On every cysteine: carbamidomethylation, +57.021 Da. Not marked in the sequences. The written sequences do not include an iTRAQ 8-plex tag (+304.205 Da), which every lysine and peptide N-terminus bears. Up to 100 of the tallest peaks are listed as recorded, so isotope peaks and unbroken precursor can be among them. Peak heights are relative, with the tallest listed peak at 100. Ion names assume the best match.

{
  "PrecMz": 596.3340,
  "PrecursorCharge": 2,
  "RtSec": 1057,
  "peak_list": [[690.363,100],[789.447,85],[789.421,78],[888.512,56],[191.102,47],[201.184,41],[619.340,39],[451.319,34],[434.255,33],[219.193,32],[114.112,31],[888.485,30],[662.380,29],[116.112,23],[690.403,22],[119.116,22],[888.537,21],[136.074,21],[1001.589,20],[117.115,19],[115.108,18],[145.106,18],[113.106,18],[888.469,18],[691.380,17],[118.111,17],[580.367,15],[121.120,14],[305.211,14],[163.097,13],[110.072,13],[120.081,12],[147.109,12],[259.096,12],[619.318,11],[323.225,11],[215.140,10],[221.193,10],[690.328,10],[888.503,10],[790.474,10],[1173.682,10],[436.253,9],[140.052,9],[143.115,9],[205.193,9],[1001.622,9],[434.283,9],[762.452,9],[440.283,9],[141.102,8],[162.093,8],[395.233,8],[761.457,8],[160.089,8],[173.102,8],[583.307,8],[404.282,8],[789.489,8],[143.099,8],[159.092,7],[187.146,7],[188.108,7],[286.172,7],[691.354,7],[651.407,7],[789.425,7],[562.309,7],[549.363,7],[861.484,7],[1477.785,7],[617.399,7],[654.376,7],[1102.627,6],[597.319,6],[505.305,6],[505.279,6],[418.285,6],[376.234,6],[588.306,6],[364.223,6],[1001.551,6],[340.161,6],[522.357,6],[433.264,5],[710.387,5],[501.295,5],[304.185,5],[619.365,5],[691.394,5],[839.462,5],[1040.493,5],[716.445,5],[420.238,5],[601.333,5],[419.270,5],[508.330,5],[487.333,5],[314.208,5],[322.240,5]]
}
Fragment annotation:
113.106: reporter ion
114.112: reporter ion
115.108: reporter ion
116.112: reporter ion
117.115: reporter ion
118.111: reporter ion
119.116: reporter ion
121.120: reporter ion
191.102: y2
286.172: y3-H2O
304.185: y3
305.211: cleaved tag
314.208: VLT internal
434.255: b1
562.309: b3
601.333: b4-H2O
619.340: b4
690.363: b5
789.447: b6
888.512: b7
1001.589: b8
1102.627: b9
Peptide call: EAGGAVVLTA
How sure: 0.99
PTMs: only the fixed ones
Calculated monoisotopic mass: 1190.6814 Da
Mass error: -23.4 ppm
From protein: Large ribosomal subunit protein uL15/eL18 domain-containing protein (Ahy_B01g054336, A0A445ATT4)
Species: Arachis hypogaea
Order not fixed by the main ion series: A2-G3

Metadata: The sample was taken from Arachis hypogaea. Conditions of this sample: run type: fraction series; material: shell; extract: high-pH reversed-phase peptide fraction; itraq channels: mixed treatment conditions. The peptides come from proteins digested with trypsin. Acquisition was done on TripleTOF 5600.